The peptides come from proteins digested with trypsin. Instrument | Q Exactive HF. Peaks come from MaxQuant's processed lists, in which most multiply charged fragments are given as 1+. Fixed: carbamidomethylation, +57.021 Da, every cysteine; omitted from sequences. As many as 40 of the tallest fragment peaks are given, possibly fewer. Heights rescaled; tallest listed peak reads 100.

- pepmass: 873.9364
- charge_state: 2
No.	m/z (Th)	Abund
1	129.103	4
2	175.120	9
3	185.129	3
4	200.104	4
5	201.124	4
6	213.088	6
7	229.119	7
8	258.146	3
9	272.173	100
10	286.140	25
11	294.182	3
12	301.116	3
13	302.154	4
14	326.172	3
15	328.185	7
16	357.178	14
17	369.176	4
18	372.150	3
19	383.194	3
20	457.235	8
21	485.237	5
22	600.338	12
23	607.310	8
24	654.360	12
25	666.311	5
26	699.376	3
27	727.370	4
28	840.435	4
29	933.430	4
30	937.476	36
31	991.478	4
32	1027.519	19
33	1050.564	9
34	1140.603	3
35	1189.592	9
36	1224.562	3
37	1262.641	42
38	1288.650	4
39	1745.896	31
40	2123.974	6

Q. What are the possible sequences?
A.
  GDIAQPDIPGEPGLDPR (confidence 0.99)

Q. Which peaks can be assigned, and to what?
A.
mz,ion
175.12,y1
272.17,y2
654.36,y6
937.48,y9
1050.56,y10
1262.64,y12
286.14,b3
357.18,b4
485.24,b5
258.15,a3
185.13,internal IA
200.10,internal AQ
201.12,internal DI-CO
213.09,internal PD
229.12,internal DI
326.17,internal PDI
383.19,internal DIPG

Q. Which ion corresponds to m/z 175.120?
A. m/z 175.120 = y1; the last residue (R), charge 1+.

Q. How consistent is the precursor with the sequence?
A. Referenced to the computed m/z of 873.9365, the error is -0.1 ppm.